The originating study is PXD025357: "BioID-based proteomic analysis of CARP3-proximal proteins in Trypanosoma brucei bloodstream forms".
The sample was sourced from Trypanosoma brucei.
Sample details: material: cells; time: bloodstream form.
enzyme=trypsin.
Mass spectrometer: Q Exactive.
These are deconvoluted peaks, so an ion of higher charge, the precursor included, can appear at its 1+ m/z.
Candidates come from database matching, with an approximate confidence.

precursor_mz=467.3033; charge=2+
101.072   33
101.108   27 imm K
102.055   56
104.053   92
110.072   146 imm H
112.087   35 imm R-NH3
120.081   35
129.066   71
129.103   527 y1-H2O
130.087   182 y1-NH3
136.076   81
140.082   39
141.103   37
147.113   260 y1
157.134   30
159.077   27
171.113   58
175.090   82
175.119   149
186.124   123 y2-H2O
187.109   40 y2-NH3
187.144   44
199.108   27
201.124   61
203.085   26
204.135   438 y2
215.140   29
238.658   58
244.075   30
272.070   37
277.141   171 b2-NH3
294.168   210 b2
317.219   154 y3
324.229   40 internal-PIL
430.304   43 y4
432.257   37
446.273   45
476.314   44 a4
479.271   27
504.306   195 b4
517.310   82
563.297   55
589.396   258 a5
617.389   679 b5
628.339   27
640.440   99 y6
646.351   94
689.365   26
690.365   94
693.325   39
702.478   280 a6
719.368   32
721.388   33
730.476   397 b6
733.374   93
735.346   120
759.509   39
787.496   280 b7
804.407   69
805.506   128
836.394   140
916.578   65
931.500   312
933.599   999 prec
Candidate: HRPILLGK (high)
Modified residues: none
Molecular formula: C43H76N14O9
Monoisotopic mass: 932.5920 Da
Precursor mass error: +0.1 ppm
Explained intensity: 68%
Organism: Trypanosoma brucei
Neutral mass: 932.592 Da
Order taken from the database: H1-R2, P3-I4